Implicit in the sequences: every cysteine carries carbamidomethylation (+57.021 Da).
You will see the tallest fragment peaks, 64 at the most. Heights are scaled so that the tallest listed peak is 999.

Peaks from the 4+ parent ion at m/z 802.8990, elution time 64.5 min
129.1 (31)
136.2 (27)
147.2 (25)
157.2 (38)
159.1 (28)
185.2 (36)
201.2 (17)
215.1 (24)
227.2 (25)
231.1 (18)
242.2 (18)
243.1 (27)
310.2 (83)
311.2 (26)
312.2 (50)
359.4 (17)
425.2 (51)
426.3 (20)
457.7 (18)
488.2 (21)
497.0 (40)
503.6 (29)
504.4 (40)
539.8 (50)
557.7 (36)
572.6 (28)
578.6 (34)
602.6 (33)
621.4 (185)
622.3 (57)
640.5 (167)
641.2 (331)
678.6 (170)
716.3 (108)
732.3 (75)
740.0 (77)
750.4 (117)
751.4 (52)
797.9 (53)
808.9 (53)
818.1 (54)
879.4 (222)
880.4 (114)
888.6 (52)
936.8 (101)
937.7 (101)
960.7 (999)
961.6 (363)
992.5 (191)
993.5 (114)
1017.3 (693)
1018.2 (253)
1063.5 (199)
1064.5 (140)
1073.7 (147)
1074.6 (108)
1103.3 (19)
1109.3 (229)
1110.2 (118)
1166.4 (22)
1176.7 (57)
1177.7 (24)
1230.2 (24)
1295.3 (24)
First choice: VTQREHSNEHVTESVADLLALEEPVDYK
Confidence in the match: firm, 99%
Runners-up: none
PTMs: none | Theoretical neutral mass: 3207.5684 Da | Mass error: -0.5 ppm | Bonds covered: 13 of 27 | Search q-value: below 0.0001 | Protein match: Sodium-dependent neutral amino acid transporter SLC6A17 (Slc6a17, Q8BJI1) | Protein positions: 7-34 | Species: Mus musculus | Order taken from the database: V1-T2, Q3-R4, E5-S14, V15-D17, P24-V25
Annotated peaks: y1 +K 147.2 | y2 +Y 310.2 | y3 +D 425.2 | y5 +PV 621.4 | y6 +E 750.4 | y7 +E 879.4 | y8 +L 992.5 | y8²⁺ 497.0 | y10 +LA 1176.7 | b2 +VT 201.2 | b4²⁺ +QR 243.1 | b14²⁺ 818.1 | b17²⁺ +VAD 960.7 | b18²⁺ +L 1017.3 | b18³⁺ 678.6 | b19²⁺ +L 1073.7 | b19³⁺ 716.3 | b20²⁺ +A 1109.3 | y1-H2O 129.1 | y17-H2O²⁺ 937.7 | b3-NH3 312.2 | b14-H2O²⁺ 808.9 | y9 or b9-H2O 1063.5 | imm Y 136.2 | y3 13C 426.3 | y5 13C 622.3 | y7 13C 880.4 | y8 13C 993.5 | y10 13C 1177.7

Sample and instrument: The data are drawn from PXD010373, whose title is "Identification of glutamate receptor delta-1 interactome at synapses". The sample under study is from Mus musculus. Sample details: strain: Swiss; material: brain synaptic membrane fraction; time: postnatal day 15; extract: immunoprecipitation, on-bead tryptic digest. The peptides result from digestion with trypsin. Spectra were acquired by HCD fragmentation; the instrument was Orbitrap Fusion Lumos. Fragment tolerance: 0.5 m/z.